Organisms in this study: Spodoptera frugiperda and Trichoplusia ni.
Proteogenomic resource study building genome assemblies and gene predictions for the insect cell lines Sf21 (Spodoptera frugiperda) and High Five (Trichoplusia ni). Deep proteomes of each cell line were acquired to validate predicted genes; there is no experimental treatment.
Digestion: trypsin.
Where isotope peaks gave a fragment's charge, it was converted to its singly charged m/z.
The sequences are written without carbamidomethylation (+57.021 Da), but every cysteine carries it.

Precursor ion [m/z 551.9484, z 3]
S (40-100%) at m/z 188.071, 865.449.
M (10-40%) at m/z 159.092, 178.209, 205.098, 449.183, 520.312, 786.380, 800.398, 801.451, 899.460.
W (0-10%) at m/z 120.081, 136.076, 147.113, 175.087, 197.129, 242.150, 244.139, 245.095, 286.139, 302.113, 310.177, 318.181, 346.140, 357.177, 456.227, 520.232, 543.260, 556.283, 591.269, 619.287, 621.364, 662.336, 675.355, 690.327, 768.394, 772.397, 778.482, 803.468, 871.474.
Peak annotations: y1 at 147.113 | y2 at 310.177 | y4 at 520.312 | y5 at 621.364 | y6 at 768.394 | y7 at 865.449 | b3 at 449.183 | b5 at 619.287 | b6 at 690.327 | y7-CH4SO at 801.451 | internal VP at 197.129 | internal VAA at 242.150 | internal PM[+15.9949] at 245.095 | internal DVA at 286.139 | internal WD at 302.113 | internal DVAA at 357.177 | internal PM[+15.9949]TPL at 556.283 | imm(F) at 120.081 | imm(Y) at 136.076 | imm(W) at 159.092
Rank 1: FWDVAAVPM[+15.9949]TPLYK
P(correct): 99%
Elemental formula: C80H116N16O20S | Matched intensity: 53% | Bond coverage: 9 of 13 | Source protein: Lethal(2) giant larvae protein isoform X1 (LOC113492109, A0A7E5VAA9) | Residues: 463-476 | Precursor neutral mass: 1652.823 Da | Order taken from the database: F1-D3, V4-A5, P11-L12